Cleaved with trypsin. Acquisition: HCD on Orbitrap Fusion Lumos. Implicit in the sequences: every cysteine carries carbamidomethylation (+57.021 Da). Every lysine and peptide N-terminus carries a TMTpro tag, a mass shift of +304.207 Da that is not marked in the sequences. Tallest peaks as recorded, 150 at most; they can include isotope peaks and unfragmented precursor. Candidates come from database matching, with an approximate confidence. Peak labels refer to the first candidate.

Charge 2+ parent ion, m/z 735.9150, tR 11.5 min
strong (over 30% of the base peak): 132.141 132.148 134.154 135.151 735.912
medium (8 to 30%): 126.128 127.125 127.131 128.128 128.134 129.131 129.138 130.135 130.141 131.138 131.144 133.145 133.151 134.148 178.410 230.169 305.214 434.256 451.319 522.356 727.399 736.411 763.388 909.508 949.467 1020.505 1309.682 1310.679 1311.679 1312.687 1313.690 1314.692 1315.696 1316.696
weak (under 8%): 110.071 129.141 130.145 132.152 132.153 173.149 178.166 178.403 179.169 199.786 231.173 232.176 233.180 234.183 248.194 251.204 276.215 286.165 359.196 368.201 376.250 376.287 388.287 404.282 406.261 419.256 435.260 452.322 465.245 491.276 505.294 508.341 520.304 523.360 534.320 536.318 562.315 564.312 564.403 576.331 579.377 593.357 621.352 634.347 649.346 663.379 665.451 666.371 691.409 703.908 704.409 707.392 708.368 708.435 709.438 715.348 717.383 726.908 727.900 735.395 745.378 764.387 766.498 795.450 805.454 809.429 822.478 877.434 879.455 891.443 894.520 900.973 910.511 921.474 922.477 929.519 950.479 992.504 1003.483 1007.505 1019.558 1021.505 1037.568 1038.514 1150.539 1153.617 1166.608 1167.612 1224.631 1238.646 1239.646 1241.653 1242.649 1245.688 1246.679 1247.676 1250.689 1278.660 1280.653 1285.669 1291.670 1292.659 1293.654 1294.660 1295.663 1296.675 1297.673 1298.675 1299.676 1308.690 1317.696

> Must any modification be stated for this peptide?
No reportable modification.

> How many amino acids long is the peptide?
Residues: 7.

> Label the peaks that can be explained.
451.319: y1, 522.356: y2, 708.435: y3, 822.478: y4, 909.508: y5, 1037.568: y6, 434.256: b1, 562.315: b2, 649.346: b3, 763.388: b4, 949.467: b5, 1020.505: b6, 691.409: y3-NH3, 805.454: y4-NH3, 1019.558: y6-H2O, 745.378: b4-H2O, 1003.483: b6-NH3, 406.261: a1, 534.320: a2, 621.352: a3, 735.395: a4, 921.474: a5, 992.504: a6, 726.908: precursor-H2O(2+), 727.399: precursor-NH3(2+), 735.912: precursor(2+), 305.214: cleaved tag, 126.128: tag reporter, 127.125: tag reporter, 127.131: tag reporter, 128.128: tag reporter, 128.134: tag reporter, 129.131: tag reporter, 129.138: tag reporter, 129.141: tag reporter, 130.135: tag reporter, 130.141: tag reporter, 130.145: tag reporter, 131.138: tag reporter, 131.144: tag reporter, 132.141: tag reporter, 132.148: tag reporter, 132.152: tag reporter, 132.153: tag reporter, 133.145: tag reporter, 133.151: tag reporter, 134.148: tag reporter, 134.154: tag reporter, 135.151: tag reporter, 435.260: b1 iso1, 452.322: y1 iso1, 523.360: y2 iso1, 709.438: y3 iso1, 727.900: precursor-NH3(2+) iso1, 736.411: precursor(2+) iso1, 764.387: b4 iso1, 910.511: y5 iso1, 922.477: a5 iso1, 950.479: b5 iso1, 1021.505: b6 iso1

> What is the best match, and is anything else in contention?
EQSNWAK (confident)

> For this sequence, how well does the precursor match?
With a calculated m/z of 735.9135, the error comes to +2.1 ppm.

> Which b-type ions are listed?
b1, b2, b3, b4, b5 and b6.

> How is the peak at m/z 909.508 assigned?
You are looking at y5 at m/z 909.508, which corresponds to the last 5 residues (SNWAK), charge 1+.